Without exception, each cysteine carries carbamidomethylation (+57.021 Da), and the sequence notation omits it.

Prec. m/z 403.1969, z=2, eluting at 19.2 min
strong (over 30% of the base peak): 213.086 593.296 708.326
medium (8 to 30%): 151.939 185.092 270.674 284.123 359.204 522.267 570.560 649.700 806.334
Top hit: PDAGFNGK, 0.70
Ions assigned: 708.33 = y7; 593.30 = y6; 213.09 = b2; 522.27 = y5; 284.12 = b3; 185.09 = a2

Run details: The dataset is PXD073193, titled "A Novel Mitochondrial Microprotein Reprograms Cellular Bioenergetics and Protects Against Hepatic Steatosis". The sample was obtained from Homo sapiens. Conditions of this sample: extract: immunoprecipitate, in-gel tryptic digest. The proteins were cleaved with trypsin. The fragmentation method was HCD, and the measurements were made on Orbitrap Exploris 480.